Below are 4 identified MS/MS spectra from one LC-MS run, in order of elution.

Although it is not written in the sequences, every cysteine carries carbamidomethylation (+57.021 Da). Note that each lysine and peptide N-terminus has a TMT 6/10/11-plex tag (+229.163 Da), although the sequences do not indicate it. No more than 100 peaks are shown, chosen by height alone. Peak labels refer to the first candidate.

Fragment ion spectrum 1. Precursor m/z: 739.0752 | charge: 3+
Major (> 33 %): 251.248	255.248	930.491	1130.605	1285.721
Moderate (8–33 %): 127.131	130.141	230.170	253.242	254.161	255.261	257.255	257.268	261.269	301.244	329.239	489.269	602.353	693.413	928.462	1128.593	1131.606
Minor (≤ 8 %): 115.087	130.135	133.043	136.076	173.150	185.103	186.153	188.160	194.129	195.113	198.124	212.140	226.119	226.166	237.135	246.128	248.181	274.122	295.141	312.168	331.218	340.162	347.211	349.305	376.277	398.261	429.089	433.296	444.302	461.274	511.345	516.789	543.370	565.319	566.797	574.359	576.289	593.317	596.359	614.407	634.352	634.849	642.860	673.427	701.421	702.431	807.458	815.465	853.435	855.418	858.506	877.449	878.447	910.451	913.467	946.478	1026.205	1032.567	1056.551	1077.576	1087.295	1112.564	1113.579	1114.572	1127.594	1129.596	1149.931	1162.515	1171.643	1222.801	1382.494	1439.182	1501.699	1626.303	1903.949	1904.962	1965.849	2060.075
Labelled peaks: 376.277 y1 | 433.296 y2 | 596.359 y3 | 693.413 y4 | 347.211 y4^2 | 807.458 y5 | 1032.567 y7 | 516.789 y7^2 | 1285.721 y9 | 329.239 b1 | 489.269 b2 | 602.353 b3 | 701.421 b4 | 815.465 b5 | 930.491 b6 | 1171.643 y8-NH3 | 634.849 y9-NH3^2 | 913.467 b6-NH3 | 301.244 a1 | 461.274 a2 | 574.359 a3 | 673.427 a4 | 198.124 PQ-CO internal | 226.119 PQ internal | 226.166 PR-CO internal | 246.128 CL-CO internal | 254.161 PR internal | 274.122 CL internal | 340.162 PQN internal | 593.317 PRPQN internal | 133.043 imm(C(cam)) | 136.076 imm(Y) | 230.170 intact tag | 127.131 reporter | 130.135 reporter | 130.141 reporter
Candidate: VCLVNDPRPQNPYGK
P(correct): 0.99
Other candidates: none close

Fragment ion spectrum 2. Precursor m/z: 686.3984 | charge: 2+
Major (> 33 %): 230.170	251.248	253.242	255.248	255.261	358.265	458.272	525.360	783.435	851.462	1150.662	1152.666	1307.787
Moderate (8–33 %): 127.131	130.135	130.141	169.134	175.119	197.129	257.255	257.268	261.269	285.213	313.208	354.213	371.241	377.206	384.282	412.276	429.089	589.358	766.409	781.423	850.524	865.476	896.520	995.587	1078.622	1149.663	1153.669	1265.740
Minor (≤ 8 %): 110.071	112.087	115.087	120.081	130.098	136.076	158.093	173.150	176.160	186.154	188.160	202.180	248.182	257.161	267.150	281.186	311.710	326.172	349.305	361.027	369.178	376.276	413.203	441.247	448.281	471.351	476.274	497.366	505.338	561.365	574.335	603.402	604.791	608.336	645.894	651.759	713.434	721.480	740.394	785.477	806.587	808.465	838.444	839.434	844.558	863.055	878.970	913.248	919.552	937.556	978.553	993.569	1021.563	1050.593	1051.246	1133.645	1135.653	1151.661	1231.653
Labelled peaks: 175.119 y1 | 371.241 y3 | 458.272 y4 | 783.435 y7 | 896.520 y8 | 995.587 y9 | 377.206 b1 | 476.274 b2 | 589.358 b3 | 785.477 b5 | 158.093 y1-NH3 | 257.161 y2-NH3 | 354.213 y3-NH3 | 441.247 y4-NH3 | 766.409 y7-NH3 | 978.553 y9-NH3 | 412.276 b2-CH4SO | 525.360 b3-CH4SO | 721.480 b5-CH4SO | 850.524 b6-CH4SO | 937.556 b7-CH4SO | 448.281 a2 | 561.365 a3 | 326.172 PVE internal | 413.203 PVES internal | 112.087 imm(R-NH3) | 230.170 intact tag | 127.131 reporter | 130.135 reporter | 130.141 reporter
Candidate: M(ox)VIPVESPVR
P(correct): 0.99
Other candidates: none close

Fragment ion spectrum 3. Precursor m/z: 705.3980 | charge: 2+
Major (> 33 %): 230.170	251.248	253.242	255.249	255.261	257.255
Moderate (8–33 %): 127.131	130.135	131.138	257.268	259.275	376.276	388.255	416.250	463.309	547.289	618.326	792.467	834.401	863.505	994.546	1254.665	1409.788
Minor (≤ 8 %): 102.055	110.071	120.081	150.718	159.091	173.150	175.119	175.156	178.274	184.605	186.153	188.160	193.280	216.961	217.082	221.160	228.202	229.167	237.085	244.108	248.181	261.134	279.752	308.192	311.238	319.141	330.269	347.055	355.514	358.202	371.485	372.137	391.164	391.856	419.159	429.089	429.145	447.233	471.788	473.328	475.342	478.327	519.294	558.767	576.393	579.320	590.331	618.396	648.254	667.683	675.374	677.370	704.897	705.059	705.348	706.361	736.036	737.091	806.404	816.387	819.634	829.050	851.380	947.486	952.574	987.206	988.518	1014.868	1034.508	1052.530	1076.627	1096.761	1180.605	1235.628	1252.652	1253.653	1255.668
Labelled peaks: 376.276 y1 | 463.309 y2 | 576.393 y3 | 792.467 y5 | 863.505 y6 | 994.546 y7 | 416.250 b1 | 547.289 b2 | 618.326 b3 | 834.401 b5 | 947.486 b6 | 1034.508 b7 | 816.387 b5-H2O | 388.255 a1 | 519.294 a2 | 590.331 a3 | 806.404 a5 | 1409.788 parent | 419.159 MASE internal | 102.055 imm(E) | 159.091 imm(W) | 230.170 intact tag | 127.131 reporter | 130.135 reporter | 131.138 reporter
Candidate: WMASEISK
P(correct): 0.99
Other candidates: none close

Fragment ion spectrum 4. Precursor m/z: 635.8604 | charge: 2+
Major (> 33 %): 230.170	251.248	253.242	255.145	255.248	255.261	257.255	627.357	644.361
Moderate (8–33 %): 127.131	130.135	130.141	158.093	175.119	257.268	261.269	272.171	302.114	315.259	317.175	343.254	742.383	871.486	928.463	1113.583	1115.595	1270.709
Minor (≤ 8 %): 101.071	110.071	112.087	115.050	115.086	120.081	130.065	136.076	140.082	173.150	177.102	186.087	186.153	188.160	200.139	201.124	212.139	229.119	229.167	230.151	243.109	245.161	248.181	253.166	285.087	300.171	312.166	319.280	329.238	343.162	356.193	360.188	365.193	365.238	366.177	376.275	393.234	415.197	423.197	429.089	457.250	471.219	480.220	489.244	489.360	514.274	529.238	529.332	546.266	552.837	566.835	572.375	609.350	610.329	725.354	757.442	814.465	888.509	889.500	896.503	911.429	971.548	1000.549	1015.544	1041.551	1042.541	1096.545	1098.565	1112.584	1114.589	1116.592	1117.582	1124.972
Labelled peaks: 175.119 y1 | 272.171 y2 | 457.250 y4 | 514.274 y5 | 627.357 y6 | 742.383 y7 | 928.463 y8 | 343.254 b1 | 529.332 b2 | 644.361 b3 | 757.442 b4 | 814.465 b5 | 871.486 b6 | 158.093 y1-NH3 | 255.145 y2-NH3 | 610.329 y6-NH3 | 725.354 y7-NH3 | 911.429 y8-NH3 | 315.259 a1 | 1270.709 parent | 243.109 GGQ internal | 343.162 DIGG internal | 356.193 IGGQ internal | 415.197 WDI internal | 101.071 imm(Q) | 112.087 imm(R-NH3) | 230.170 intact tag | 127.131 reporter | 130.135 reporter | 130.141 reporter
Candidate: IWDIGGQPR
P(correct): 0.99
Other candidates: none close

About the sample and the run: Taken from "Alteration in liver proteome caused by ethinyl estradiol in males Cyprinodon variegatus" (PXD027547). Taxonomy: Cyprinodon variegatus. Conditions of this sample: run type: fraction series; material: liver; sex: male; TMT mix: 5 ethinyl estradiol 100 ng/L pools and 5 solvent control (DMSO) pools; time: 7 days exposure. The enzyme used for digestion was trypsin. Instrument for these spectra: LTQ Orbitrap Elite.